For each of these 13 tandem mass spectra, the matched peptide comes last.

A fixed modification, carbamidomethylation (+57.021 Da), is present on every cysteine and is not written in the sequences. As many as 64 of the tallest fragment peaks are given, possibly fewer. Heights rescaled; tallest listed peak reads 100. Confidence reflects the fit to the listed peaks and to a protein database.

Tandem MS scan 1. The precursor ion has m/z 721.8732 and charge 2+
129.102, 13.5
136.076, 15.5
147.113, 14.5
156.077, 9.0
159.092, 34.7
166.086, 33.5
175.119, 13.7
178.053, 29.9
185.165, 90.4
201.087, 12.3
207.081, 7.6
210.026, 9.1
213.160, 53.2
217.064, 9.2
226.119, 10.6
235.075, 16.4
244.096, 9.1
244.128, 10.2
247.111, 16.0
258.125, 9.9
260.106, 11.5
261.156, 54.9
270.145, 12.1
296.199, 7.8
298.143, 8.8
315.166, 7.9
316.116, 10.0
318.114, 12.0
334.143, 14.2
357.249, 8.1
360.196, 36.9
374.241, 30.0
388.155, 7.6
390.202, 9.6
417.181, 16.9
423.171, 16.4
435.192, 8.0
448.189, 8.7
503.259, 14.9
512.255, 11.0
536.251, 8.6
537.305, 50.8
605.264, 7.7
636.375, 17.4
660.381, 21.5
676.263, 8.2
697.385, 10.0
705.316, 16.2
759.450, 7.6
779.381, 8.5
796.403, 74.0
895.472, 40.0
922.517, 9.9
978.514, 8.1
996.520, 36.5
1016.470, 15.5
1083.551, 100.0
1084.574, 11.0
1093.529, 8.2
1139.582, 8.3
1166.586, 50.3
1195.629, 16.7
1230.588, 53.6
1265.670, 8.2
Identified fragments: y1+ (147.11); y2+ (261.16); y3+ (374.24); y4+ (537.31); y5+ (636.38); y6+ (796.40); y7+ (895.47); y8+ (996.52); y9+ (1083.55); y10+ (1230.59); b2+ (213.16); b3+ (360.20); y1-H2O+ (129.10); y2-NH3+ (244.13); y6-NH3+ (779.38); y8-H2O+ (978.51); y10-CH4SO+ (1166.59); b3-CH4SO+ (296.20); a2+ (185.17); int(M[+15.9949]S-CO) (207.08); int(M[+15.9949]S-H2O) (217.06); int(M[+15.9949]S) (235.08); int(VM[+15.9949]) (247.11); int(VC) (260.11); int(VM[+15.9949]S) (334.14); int(CVY) (423.17); int(VM[+15.9949]ST) (435.19); int(STVC) (448.19); int(CVYI) (536.25); Imm-Y (136.08)
Candidate: IVM[+15.9949]STVCVYINK, probability 99%
Error: +0.6 ppm | Bonds covered: 10 of 11 | Precursor neutral mass: 1441.732 Da

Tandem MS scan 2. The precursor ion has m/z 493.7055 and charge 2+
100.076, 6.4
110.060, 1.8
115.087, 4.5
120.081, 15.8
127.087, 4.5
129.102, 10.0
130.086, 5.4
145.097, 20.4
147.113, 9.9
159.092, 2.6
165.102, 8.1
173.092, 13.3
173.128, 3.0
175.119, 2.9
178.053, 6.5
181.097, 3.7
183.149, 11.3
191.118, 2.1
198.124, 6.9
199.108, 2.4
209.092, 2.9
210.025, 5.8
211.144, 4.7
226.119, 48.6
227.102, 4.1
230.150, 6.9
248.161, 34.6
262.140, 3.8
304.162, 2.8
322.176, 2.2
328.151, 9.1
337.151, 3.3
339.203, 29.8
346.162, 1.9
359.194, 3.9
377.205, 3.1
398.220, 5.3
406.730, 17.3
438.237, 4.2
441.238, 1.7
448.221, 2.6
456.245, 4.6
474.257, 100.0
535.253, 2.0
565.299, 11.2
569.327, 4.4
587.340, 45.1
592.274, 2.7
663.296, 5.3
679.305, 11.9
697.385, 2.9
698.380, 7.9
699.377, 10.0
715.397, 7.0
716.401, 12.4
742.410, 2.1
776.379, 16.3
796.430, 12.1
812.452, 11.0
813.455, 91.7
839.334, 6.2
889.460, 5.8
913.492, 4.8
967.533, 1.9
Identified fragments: y1+ (147.11); y2+ (262.14); y3+ (448.22); y4+ (535.25); y5+ (592.27); y6+ (679.31); y7+ (839.33); y1-H2O+ (129.10); y1-NH3+ (130.09); Imm-F (120.08); Imm-W (159.09)
Candidate: FCSGSWDK, probability 90%
Error: +0.1 ppm | Bonds covered: 7 of 7 | Precursor neutral mass: 985.396 Da

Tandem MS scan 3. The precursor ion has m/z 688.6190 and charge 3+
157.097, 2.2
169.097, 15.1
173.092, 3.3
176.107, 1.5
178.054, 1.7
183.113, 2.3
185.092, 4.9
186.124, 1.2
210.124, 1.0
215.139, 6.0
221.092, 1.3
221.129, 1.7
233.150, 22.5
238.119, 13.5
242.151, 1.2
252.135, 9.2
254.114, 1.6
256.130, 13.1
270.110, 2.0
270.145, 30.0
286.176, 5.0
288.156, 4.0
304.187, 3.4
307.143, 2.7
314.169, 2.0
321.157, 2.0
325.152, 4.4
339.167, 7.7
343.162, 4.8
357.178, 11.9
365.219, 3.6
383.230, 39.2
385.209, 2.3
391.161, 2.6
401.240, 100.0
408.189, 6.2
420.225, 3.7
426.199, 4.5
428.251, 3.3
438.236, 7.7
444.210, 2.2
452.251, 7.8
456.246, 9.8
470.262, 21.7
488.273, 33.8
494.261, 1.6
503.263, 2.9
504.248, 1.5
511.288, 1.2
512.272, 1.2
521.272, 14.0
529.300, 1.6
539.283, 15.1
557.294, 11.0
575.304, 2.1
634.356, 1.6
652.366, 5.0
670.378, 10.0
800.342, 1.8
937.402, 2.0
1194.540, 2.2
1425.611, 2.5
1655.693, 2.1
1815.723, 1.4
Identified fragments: y2+ (307.14); y6+ (800.34); y7+ (937.40); y10+ (1194.54); y12+ (1425.61); y14+ (1655.69); y15+ (1815.72); a2+ (221.13)
Candidate: FTCTECASGIHSCFVCK, probability 90%
Error: -0.8 ppm | Bonds covered: 7 of 16 | Precursor neutral mass: 2062.835 Da

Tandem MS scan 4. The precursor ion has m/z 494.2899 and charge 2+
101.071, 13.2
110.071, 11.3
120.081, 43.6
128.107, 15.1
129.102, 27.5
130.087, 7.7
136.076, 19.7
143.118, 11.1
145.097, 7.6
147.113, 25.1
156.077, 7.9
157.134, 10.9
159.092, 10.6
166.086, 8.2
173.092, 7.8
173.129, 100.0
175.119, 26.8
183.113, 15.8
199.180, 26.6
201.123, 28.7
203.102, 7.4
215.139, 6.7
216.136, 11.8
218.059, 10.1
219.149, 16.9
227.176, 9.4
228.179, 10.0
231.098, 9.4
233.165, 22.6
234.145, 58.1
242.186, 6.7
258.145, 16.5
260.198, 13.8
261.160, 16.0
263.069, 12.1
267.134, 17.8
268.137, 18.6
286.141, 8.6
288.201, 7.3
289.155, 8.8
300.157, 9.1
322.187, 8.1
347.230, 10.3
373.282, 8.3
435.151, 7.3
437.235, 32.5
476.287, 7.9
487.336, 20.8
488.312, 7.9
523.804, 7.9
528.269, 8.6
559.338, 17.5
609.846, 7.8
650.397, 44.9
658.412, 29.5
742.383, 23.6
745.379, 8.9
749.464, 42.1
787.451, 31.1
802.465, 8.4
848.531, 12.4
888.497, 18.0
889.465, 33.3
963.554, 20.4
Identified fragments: y1+ (147.11); y2+ (260.20); y3+ (373.28); y4+ (488.31); y5+ (559.34); y6+ (658.41); y7+ (787.45); y8+ (888.50); b2+ (201.12); y1-H2O+ (129.10); y1-NH3+ (130.09); y2-H2O+ (242.19); b2-H2O+ (183.11); a2+ (173.13); int(VAD) (286.14); int(EVA) (300.16)
Candidate: VTEVADLLK, probability 99%
Error: +0.4 ppm | Bonds covered: 8 of 8 | Precursor neutral mass: 986.565 Da

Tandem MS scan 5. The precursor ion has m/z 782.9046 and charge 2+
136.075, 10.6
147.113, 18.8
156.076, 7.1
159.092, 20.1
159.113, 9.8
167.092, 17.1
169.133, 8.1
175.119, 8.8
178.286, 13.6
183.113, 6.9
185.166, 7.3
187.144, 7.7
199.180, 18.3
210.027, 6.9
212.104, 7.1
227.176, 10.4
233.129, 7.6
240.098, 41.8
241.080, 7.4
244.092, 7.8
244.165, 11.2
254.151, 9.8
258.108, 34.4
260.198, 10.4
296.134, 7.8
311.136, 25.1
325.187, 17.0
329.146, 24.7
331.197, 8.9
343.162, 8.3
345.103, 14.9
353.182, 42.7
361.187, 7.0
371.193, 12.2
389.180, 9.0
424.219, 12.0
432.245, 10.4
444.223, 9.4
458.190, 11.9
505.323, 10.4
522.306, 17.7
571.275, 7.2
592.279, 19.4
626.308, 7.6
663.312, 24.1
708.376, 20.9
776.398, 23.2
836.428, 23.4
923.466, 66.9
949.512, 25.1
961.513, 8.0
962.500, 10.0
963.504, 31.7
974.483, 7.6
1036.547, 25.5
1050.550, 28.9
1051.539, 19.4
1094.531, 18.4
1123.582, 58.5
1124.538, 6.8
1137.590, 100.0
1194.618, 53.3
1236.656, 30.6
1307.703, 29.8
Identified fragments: y1+ (147.11); y2+ (244.17); y3+ (331.20); y4+ (432.25); y5+ (592.28); y6+ (663.31); y7+ (776.40); y8+ (923.47); y9+ (1036.55); y10+ (1123.58); y11+ (1194.62); y12+ (1307.70); b2+ (258.11); b3+ (371.19); b2-H2O+ (240.10); b2-NH3+ (241.08); b3-H2O+ (353.18); b4-H2O+ (424.22)
Candidate: EQLASIFLACTSPK, probability 99%
Error: -1.3 ppm | Bonds covered: 12 of 13 | Precursor neutral mass: 1563.795 Da

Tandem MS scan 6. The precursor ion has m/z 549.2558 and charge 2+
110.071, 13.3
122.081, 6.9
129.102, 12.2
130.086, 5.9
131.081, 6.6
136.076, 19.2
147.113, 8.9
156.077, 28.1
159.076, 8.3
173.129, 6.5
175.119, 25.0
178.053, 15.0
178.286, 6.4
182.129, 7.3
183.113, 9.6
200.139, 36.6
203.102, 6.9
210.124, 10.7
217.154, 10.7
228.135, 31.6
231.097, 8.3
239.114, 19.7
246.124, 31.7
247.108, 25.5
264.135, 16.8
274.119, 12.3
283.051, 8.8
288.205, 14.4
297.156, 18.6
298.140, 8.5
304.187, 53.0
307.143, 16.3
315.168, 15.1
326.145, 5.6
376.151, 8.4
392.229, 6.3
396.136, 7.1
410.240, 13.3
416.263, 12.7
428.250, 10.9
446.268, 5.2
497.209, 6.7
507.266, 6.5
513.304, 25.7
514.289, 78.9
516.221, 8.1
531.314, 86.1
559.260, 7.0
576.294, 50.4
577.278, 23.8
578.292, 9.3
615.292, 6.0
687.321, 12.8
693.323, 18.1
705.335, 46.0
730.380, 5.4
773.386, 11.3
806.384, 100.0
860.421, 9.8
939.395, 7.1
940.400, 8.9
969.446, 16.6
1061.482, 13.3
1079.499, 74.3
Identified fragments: y1+ (175.12); y2+ (288.21); y3+ (416.26); y4+ (576.29); y5+ (705.34); y6+ (806.38); y7+ (969.45); y4-NH3+ (559.26); y5-H2O+ (687.32); b2-H2O+ (274.12); b3-NH3+ (376.15); a2+ (264.14); Imm-Y (136.08)
Candidate: QYTECQLR, probability 99%
Error: -0.1 ppm | Bonds covered: 7 of 7 | Precursor neutral mass: 1096.497 Da

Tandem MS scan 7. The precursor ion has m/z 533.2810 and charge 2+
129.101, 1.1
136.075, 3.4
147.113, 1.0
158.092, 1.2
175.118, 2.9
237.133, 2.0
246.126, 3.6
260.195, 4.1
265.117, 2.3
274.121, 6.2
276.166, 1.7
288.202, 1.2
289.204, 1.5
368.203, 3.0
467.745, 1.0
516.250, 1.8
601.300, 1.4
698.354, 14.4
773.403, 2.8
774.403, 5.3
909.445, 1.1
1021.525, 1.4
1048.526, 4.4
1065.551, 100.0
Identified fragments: y1+ (175.12); y7+ (601.30); y8+ (698.35); b4+ (368.20); y1-NH3+ (158.09); y10-NH3++ (467.75); precursor+ (1065.55)
Candidate: GGPRPPGGGTGR, probability 90%
Error: -0.1 ppm | Bonds covered: 3 of 11 | Precursor neutral mass: 1064.547 Da

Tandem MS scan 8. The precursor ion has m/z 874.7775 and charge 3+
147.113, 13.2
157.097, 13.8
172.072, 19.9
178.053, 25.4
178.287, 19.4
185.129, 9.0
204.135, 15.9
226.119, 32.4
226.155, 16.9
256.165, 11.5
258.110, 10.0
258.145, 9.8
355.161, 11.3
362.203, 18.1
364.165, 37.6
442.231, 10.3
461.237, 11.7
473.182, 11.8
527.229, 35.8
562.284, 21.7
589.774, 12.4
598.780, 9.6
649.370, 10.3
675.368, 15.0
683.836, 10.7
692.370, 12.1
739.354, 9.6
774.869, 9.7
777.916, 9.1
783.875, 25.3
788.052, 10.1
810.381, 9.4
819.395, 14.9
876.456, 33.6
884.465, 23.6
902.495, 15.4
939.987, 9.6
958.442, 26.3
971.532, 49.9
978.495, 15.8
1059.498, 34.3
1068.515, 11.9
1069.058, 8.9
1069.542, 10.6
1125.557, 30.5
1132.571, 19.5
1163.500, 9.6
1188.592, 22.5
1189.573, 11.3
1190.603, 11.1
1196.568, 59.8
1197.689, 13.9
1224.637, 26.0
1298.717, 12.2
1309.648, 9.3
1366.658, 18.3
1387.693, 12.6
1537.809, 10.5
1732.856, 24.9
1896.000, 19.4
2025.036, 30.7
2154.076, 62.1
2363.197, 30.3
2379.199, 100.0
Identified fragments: y1+ (147.11); y3+ (362.20); y8+ (971.53); y11++ (649.37); y13++ (777.92); y15++ (884.47); y16+ (1896.00); y17+ (2025.04); y18+ (2154.08); y20+ (2379.20); b2+ (157.10); b10+ (1068.52); b11+ (1196.57); y2-NH3+ (258.15); y13-NH3+ (1537.81); y16-NH3++ (939.99); y19-H2O++ (1132.57); b3-H2O+ (226.12); int(PQE) (355.16)
Candidate: VGSPQEEQNVQETPKPWVVQSQK, probability 99%
Error: +0.8 ppm | Bonds covered: 12 of 22 | Precursor neutral mass: 2621.311 Da

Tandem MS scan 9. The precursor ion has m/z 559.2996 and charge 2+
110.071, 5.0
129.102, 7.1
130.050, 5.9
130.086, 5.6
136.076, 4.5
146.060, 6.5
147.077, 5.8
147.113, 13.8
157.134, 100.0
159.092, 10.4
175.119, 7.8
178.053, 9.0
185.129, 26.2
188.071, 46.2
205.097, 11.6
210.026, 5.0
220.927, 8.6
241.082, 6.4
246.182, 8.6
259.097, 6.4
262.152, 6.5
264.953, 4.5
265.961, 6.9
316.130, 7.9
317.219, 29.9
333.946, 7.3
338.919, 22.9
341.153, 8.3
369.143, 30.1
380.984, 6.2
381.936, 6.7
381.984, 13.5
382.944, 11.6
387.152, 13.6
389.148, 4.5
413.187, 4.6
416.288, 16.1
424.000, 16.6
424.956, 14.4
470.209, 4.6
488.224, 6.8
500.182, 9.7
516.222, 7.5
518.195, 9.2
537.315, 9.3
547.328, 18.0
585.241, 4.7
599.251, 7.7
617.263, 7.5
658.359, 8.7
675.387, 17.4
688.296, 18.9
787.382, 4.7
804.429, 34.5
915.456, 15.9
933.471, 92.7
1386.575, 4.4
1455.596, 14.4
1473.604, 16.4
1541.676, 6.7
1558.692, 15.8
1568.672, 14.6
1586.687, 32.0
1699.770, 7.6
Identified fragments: y1+ (147.11); y2+ (246.18); y3+ (317.22); y4+ (416.29); y5+ (547.33); y6+ (675.39); y7+ (804.43); y8+ (933.47); b2+ (185.13); y1-H2O+ (129.10); y1-NH3+ (130.09); y6-NH3+ (658.36); y8-H2O+ (915.46); a2+ (157.13); int(EEQ-H2O) (369.14); int(EEQ) (387.15); int(EQM) (389.15); int(EEQM) (518.20)
Candidate: AIEEQMVAVK, probability 99%
Error: -0.2 ppm | Bonds covered: 8 of 9 | Precursor neutral mass: 1116.585 Da

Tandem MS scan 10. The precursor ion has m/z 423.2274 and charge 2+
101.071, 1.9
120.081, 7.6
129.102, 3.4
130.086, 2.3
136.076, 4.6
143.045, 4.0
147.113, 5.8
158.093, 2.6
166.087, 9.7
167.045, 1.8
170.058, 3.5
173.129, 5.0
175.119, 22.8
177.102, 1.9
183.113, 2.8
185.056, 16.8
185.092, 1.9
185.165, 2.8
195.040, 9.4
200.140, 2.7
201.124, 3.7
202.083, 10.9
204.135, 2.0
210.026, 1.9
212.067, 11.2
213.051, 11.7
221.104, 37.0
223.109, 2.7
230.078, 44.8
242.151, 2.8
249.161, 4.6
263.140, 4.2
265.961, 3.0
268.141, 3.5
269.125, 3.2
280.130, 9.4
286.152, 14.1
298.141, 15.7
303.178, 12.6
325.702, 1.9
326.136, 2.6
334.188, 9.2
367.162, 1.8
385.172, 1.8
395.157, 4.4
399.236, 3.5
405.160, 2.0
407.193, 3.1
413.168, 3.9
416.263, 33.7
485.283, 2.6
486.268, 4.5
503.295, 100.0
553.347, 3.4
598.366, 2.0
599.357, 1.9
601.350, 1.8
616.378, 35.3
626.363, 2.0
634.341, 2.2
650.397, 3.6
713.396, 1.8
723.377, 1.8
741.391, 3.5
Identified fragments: y1+ (175.12); y2+ (303.18); y3+ (416.26); y4+ (503.30); y5+ (616.38); b2+ (230.08); y1-NH3+ (158.09); y2-NH3+ (286.15); y3-NH3+ (399.24); y4-H2O+ (485.28); y4-NH3+ (486.27); y5-H2O+ (598.37); y5-NH3+ (599.36); y6-NH3+ (713.40); b2-H2O+ (212.07); b2-NH3+ (213.05); b3-NH3+ (326.14); b4-NH3+ (413.17); a2+ (202.08); int(IS-CO) (173.13); int(IS-H2O) (183.11); int(IS) (201.12); int(LQ) (242.15); Imm-Q (101.07)
Candidate: DNISLQR, probability 99%
Error: -0.0 ppm | Bonds covered: 5 of 6 | Precursor neutral mass: 844.440 Da

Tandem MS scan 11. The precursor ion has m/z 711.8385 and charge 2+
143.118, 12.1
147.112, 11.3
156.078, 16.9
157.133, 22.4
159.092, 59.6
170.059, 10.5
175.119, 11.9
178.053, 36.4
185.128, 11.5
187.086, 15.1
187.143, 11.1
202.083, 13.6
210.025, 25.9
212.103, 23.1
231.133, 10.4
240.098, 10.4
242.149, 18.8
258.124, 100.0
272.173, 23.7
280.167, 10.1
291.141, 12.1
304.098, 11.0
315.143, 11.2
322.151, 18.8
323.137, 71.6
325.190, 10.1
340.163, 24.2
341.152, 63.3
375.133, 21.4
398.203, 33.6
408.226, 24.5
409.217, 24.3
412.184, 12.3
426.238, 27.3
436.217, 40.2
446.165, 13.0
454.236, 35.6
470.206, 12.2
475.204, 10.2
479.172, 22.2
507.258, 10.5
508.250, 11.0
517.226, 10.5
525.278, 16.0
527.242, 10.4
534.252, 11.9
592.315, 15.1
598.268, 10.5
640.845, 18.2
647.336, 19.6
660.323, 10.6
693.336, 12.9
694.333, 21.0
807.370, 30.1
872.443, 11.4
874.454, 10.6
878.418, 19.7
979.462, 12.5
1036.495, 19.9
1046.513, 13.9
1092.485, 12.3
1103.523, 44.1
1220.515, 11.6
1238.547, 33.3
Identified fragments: y1+ (175.12); y2+ (272.17); y5+ (660.32); y6+ (807.37); y7+ (878.42); y8+ (979.46); y9+ (1036.50); y11+ (1238.55); b2+ (185.13); y11-H2O+ (1220.52); b6-H2O+ (527.24); a2+ (157.13)
Candidate: AISDGTAFCEVPR, probability 99%
Error: +1.1 ppm | Bonds covered: 8 of 12 | Precursor neutral mass: 1421.662 Da

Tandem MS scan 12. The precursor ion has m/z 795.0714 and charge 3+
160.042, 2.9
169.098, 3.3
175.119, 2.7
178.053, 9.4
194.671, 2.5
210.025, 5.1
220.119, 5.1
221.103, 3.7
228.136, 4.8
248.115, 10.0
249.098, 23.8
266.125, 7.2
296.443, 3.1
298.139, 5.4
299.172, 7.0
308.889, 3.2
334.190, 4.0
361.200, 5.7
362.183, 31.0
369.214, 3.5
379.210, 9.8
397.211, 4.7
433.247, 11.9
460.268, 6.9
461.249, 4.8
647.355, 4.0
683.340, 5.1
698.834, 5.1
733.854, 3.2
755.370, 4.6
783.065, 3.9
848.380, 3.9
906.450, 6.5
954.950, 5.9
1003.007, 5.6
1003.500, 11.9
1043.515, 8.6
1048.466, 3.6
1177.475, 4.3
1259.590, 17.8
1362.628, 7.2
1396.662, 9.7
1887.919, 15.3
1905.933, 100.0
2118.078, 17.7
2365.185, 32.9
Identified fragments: y10+ (906.45); y11+ (1043.52); y13+ (1259.59); y14++ (698.83); y15++ (755.37); y19+ (1905.93); y20++ (1003.01); y21+ (2118.08); b2+ (266.13); b3+ (379.21); y19-H2O+ (1887.92); b2-H2O+ (248.12); b2-NH3+ (249.10); b3-H2O+ (361.20); b3-NH3+ (362.18); b4-H2O+ (460.27); b4-NH3+ (461.25); int(PA) (169.10); int(PAE) (298.14); int(VPAE) (397.21); int(PAEVLH) (647.36); y20++ iso1 (1003.50)
Candidate: QHLVPAEVLHSEHSSGLEGGATK, probability 90%
Error: -0.2 ppm | Bonds covered: 8 of 22 | Precursor neutral mass: 2382.192 Da

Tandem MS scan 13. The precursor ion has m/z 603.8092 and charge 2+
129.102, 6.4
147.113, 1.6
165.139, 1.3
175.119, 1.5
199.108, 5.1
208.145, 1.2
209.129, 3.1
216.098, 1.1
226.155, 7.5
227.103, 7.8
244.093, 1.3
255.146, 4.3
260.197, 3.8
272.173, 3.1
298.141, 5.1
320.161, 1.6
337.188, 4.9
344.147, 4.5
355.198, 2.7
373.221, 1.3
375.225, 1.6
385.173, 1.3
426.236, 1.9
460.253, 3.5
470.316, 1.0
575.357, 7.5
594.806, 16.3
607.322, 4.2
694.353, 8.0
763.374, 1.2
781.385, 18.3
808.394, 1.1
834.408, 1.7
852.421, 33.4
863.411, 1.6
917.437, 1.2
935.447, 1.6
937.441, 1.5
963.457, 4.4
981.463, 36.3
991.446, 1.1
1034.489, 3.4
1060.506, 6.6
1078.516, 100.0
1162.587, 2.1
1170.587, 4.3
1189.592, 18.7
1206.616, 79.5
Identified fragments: y1+ (175.12); y2+ (272.17); y3+ (373.22); y4+ (460.25); y5+ (607.32); y6+ (694.35); y7+ (781.39); y8+ (852.42); y9+ (981.46); y10+ (1078.52); b2+ (226.16); b3+ (355.20); b4+ (426.24); b8+ (834.41); b9+ (935.45); y2-NH3+ (255.15); y7-H2O+ (763.37); y9-H2O+ (963.46); y10-H2O+ (1060.51); b2-H2O+ (208.15); b2-NH3+ (209.13); b3-H2O+ (337.19); b9-H2O+ (917.44); precursor-H2O++ (594.81); precursor+ (1206.62); int(TP) (199.11); int(PE) (227.10); int(PEA) (298.14); int(PEAS) (385.17)
Candidate: KPEASSFSTPR, probability 99%
Error: -0.2 ppm | Bonds covered: 10 of 10 | Precursor neutral mass: 1205.604 Da

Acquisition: Sample from Mus musculus. Digestion enzyme: trypsin. Data acquired on Orbitrap Fusion Lumos. Note that fragments of known charge are reported as if singly charged.